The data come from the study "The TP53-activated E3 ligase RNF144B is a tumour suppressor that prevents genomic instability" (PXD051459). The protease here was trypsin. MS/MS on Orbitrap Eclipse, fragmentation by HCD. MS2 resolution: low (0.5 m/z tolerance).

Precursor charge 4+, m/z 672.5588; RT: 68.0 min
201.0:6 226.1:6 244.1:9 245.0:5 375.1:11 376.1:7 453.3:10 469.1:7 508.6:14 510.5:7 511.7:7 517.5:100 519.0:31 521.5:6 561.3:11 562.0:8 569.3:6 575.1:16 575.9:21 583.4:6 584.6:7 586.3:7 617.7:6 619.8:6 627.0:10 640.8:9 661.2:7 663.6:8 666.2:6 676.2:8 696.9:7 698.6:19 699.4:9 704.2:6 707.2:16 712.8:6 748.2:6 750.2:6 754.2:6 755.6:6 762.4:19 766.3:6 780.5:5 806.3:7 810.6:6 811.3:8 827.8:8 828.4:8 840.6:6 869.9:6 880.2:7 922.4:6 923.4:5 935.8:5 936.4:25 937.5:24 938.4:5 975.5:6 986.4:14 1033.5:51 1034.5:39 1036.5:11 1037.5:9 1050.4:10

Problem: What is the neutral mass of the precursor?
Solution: 2686.206 Da [(m/z − 1.00728) × 4].

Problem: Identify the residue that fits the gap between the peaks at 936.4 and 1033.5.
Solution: The separation is 97.1, consistent with proline (P) at residue mass 97.1.

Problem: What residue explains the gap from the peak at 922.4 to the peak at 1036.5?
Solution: With a residue mass of 114.0, asparagine (N) matches the gap of 114.1.

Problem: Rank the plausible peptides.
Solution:
1) VGDWQHAQNIMDQMPPYYAASHK (confidence 0.99)

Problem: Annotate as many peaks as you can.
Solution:
936.4,y_8
1033.5,y_9
517.5,y_9^2+
586.3,b_5
922.4,b_8
1036.5,b_9
519.0,b_9^2+
575.1,b_10^2+
640.8,b_11^2+
698.6,b_12^2+
762.4,b_13^2+
827.8,b_14^2+
569.3,b_5-NH3
244.1,a_3
1034.5,y_9 13C

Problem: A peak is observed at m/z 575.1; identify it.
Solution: m/z 575.1 is b_10^2+: the first 10 residues (VGDWQHAQNI), charge 2+.

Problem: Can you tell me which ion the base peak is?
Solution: The peak at m/z 517.5 is y_9^2+: the last 9 residues (PPYYAASHK), charge 2+.